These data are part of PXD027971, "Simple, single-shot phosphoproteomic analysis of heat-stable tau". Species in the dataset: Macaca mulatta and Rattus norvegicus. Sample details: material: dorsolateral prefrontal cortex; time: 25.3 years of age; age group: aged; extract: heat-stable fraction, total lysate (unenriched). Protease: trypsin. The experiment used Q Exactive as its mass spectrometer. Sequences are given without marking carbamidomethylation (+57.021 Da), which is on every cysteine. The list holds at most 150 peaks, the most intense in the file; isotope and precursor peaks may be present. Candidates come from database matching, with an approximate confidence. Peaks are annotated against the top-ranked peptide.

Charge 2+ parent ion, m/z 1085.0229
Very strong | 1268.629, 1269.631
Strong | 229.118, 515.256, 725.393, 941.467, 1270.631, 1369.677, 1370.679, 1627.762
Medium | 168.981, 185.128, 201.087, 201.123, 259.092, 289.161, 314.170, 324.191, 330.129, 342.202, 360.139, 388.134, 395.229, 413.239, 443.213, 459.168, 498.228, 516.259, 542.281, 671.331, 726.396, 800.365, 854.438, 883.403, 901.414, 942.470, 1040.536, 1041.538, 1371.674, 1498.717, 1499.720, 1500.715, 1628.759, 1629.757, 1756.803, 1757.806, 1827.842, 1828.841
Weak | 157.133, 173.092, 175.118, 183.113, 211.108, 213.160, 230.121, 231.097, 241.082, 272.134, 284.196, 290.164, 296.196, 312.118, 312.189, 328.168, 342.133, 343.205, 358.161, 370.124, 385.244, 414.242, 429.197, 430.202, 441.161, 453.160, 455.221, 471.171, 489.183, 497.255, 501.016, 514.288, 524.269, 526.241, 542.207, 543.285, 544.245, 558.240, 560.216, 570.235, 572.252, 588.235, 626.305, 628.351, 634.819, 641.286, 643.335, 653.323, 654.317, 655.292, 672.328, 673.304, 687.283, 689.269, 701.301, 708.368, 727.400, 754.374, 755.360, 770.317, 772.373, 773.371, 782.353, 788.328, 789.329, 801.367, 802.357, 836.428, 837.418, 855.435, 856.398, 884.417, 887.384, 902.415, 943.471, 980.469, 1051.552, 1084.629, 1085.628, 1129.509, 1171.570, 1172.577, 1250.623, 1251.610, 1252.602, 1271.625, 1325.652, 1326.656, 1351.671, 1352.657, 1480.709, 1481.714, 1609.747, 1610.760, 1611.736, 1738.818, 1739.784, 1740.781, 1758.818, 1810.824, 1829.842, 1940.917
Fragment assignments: 175.118 y1 +R, 289.161 y2 +N, 515.256 y4 +PE, 725.393 y6 +PL, 854.438 y7 +E, 941.467 y8 +S, 1040.536 y9 +V, 1171.570 y10 +M, 1268.629 y11 +P, 634.819 y11 2+, 1369.677 y12 +T, 1498.717 y13 +E, 1627.762 y14 +E, 1756.803 y15 +E, 1827.842 y16 +A, 1940.917 y17 +I, 229.118 b2 +EV, 342.202 b3 +I, 413.239 b4 +A, 542.281 b5 +E, 671.331 b6 +E, 800.365 b7 +E, 901.414 b8 +T, 1129.509 b10 +PM, 272.134 y2-NH3, 498.228 y4-NH3, 708.368 y6-NH3, 836.428 y7-H2O, 1250.623 y11-H2O, 1251.610 y11-NH3, 626.305 y11-NH3 2+, 1351.671 y12-H2O, 1352.657 y12-NH3, 1480.709 y13-H2O, 1609.747 y14-H2O, 1739.784 y15-NH3, 1810.824 y16-NH3, 211.108 b2-H2O, 324.191 b3-H2O, 395.229 b4-H2O, 524.269 b5-H2O, 782.353 b7-H2O, 883.403 b8-H2O, 201.123 a2, 385.244 a4, 514.288 a5, 772.373 a7, 157.133 IA-CO internal, 173.092 AE-CO internal, 185.128 IA internal, 201.087 AE internal, 213.160 VI internal, 231.097 ET internal, 241.082 EE-H2O internal, 259.092 EE internal, 284.196 VIA internal, 312.118 AEE-H2O internal, 314.170 IAE internal, 328.168 PMV internal, 330.129 AEE internal, 360.139 EET internal, 370.124 EEE-H2O internal, 388.134 EEE internal, 443.213 IAEE internal, 459.168 AEEE internal, 489.183 EEET internal, 544.245 PMVSE internal, 230.121 b2 13C, 290.164 y2 13C, 343.205 b3 13C, 414.242 b4 13C, 516.259 y4 13C, 543.285 b5 13C, 672.328 b6 13C, 726.396 y6 13C, 727.400 y6 13C2, 773.371 a7 13C, 801.367 b7 13C, 855.435 y7 13C, 902.415 b8 13C, 942.470 y8 13C, 943.471 y8 13C2, 1041.538 y9 13C, 1172.577 y10 13C, 1269.631 y11 13C, 1270.631 y11 13C2, 1271.625 y11 13C3, 1370.679 y12 13C, 1371.674 y12 13C2, 1481.714 y13-H2O 13C, 1499.720 y13 13C, 1500.715 y13 13C2, 1610.760 y14-H2O 13C, 1628.759 y14 13C, 1629.757 y14 13C2, 1740.781 y15-NH3 13C, 1757.806 y15 13C, 1758.818 y15 13C2, 1828.841 y16 13C, 1829.842 y16 13C2
Sequence: EVIAEEETPMVSEPLPENR, probability 99%
Modified residues: none | Elemental formula: C92H149N23O35S | Theoretical neutral mass: 2168.0307 Da | Precursor error: +0.2 ppm | Matched intensity: 88% | Bonds covered: 15 of 18 | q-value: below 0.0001 | Precursor neutral mass: 2168.031 Da